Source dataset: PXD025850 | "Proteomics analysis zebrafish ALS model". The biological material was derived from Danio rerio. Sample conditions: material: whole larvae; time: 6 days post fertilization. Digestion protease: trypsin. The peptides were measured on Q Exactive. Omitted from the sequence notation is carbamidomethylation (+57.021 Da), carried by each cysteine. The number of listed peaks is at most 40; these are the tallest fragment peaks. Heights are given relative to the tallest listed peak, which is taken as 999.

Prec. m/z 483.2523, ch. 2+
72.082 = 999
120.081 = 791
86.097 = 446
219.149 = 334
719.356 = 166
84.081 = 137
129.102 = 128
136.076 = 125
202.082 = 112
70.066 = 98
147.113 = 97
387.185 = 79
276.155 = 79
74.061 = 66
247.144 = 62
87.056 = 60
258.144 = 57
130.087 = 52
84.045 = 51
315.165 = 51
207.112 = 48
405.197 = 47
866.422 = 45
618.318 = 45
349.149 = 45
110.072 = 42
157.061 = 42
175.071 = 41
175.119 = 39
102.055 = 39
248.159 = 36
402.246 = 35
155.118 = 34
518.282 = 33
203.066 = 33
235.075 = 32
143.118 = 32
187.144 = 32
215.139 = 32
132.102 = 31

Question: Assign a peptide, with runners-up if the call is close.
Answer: VFSNIEEK (0.99)

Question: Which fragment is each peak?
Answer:
Imm-V: 72.082
Imm-E-H2O: 84.045
Imm-K-NH3: 84.081
Imm-L/I: 86.097
Imm-N: 87.056
Imm-E: 102.055
Imm-F: 120.081
y1-H2O: 129.102
y1-NH3: 130.087
y1: 147.113
int SN: 202.082
a2: 219.149
b2: 247.144
y2-H2O: 258.144
y2: 276.155
int SNI: 315.165
int FSN: 349.149
y3-H2O: 387.185
y3: 405.197
y4: 518.282
y6: 719.356
y7: 866.422